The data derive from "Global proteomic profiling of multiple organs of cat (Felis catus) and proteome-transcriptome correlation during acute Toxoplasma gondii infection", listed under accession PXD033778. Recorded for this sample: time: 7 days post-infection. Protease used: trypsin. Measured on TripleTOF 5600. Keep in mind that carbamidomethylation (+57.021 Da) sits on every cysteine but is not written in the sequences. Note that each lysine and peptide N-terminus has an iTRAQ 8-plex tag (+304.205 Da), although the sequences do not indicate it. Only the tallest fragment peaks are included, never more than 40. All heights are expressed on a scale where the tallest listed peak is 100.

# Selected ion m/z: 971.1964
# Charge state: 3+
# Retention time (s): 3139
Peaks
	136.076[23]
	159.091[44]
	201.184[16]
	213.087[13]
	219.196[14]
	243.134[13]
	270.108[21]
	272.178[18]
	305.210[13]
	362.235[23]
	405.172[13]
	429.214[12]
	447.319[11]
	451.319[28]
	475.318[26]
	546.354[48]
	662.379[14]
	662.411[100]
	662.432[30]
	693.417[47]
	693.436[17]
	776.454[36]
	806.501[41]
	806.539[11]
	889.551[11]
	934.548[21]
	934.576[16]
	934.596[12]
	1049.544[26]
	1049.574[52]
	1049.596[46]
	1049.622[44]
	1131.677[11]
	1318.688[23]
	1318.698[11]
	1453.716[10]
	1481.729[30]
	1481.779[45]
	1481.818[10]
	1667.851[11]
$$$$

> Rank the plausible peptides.
GLAFIQDPDGYWIEILNPNK, secure, 99%

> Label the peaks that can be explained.
451.319 y1, 662.411 y3, 776.454 y4, 889.551 y5, 1131.677 y7, 362.235 b1, 475.318 b2, 546.354 b3, 693.417 b4, 806.501 b5, 934.576 b6, 1049.596 b7, 1318.698 b10, 1481.779 b11, 1667.851 b12, 447.319 a2, 213.087 internal-DP, 243.134 internal-IE, 270.108 internal-PDG, 429.214 internal-WIE, 136.076 imm(Y), 159.091 imm(W)

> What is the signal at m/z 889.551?
That peak, m/z 889.551, is y5: the last 5 residues (LNPNK), charge 1+.